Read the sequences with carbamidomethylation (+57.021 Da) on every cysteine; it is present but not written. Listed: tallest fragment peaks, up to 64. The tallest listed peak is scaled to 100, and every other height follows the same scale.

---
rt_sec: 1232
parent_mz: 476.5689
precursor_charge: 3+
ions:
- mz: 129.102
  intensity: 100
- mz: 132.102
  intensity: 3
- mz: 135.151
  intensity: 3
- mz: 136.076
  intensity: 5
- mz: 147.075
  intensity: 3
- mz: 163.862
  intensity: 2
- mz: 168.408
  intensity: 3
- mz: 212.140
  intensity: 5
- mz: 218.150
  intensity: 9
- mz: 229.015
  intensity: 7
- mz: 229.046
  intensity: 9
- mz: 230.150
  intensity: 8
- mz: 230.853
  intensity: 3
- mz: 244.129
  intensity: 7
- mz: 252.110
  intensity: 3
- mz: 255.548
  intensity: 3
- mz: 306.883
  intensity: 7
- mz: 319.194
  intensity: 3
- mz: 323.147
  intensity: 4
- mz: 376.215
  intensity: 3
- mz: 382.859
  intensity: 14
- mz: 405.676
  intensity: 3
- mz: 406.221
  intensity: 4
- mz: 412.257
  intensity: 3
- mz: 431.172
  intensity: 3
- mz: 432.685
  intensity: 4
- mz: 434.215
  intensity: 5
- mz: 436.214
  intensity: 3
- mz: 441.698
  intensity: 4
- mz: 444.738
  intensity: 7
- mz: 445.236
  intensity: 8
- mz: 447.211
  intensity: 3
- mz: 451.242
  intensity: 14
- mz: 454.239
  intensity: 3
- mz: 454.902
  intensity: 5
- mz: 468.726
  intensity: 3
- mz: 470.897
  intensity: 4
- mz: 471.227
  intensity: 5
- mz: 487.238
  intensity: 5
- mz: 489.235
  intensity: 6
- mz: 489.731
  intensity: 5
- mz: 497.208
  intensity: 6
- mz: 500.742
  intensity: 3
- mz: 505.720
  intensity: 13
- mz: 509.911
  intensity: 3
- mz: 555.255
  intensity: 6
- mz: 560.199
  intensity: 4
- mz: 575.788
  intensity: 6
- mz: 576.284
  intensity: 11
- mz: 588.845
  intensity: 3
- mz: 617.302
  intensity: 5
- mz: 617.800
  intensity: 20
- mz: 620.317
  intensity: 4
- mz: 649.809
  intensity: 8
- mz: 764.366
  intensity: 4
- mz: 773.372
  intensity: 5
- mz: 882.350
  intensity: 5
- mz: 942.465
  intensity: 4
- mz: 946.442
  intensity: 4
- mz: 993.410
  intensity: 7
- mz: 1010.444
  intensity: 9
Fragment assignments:
218.150,y2 +KA
319.194,y3 +T
489.235,y9²⁺
451.242,b4
405.676,b7²⁺ +PM(ox)D
1010.444,b9 +AE
505.720,b9²⁺
555.255,b10²⁺ +V
434.215,b4-NH3
432.685,b8-NH3²⁺
946.442,b9-CH4SO
993.410,b9-NH3
497.208,b9-NH3²⁺
470.897,precursor-NH3³⁺
323.147,internal-ANH
560.199,internal-PM(ox)DAE
471.227,precursor-NH3³⁺ iso1
Putative peptide: KANHPM(ox)DAEVTKA - 0.90
PTMs: oxidation on M6 | Molecular formula: C59H98N18O21S | Backbone bonds with an ion: 5 of 12 | Source protein: AP-2 complex subunit alpha-1 (AP2A1, O95782) | Location: 894-906 | Taxon: Homo sapiens

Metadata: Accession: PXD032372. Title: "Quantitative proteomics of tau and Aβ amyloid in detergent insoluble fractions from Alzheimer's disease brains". The sample was taken from Homo sapiens. Recorded for this sample: material: frontal cortex; clinical group: Alzheimer's disease. Enzymatic digestion was performed using Lys-N. Run on Orbitrap Eclipse, fragmented with HCD.